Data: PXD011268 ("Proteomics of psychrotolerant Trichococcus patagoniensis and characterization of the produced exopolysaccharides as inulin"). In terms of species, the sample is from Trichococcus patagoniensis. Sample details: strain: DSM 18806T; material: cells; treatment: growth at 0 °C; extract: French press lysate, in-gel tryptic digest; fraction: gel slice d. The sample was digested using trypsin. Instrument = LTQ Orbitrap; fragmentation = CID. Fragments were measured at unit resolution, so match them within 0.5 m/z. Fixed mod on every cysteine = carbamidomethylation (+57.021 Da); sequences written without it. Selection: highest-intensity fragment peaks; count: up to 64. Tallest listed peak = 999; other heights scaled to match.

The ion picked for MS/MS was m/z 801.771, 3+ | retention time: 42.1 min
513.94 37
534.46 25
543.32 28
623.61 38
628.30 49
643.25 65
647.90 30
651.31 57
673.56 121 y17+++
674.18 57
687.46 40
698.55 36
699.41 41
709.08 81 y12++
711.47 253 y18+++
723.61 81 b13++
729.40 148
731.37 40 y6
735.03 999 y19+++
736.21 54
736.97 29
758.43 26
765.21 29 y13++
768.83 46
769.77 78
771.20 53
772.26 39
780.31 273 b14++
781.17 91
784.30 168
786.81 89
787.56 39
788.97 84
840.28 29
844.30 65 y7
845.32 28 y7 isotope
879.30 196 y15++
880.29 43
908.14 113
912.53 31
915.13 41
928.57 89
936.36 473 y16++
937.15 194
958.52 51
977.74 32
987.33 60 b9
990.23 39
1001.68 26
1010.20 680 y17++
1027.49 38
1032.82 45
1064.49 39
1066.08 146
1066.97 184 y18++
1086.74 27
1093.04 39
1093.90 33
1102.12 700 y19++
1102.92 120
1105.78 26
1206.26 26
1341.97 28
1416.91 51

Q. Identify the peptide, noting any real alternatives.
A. {"TVALM(+15.99)NNNIDTDQIIPKVFLK": "99%"}

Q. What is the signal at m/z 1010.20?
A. The ion at m/z 1010.20 is y17++, corresponding to the last 17 residues (MNNNIDTDQIIPKVFLK), charge 2+.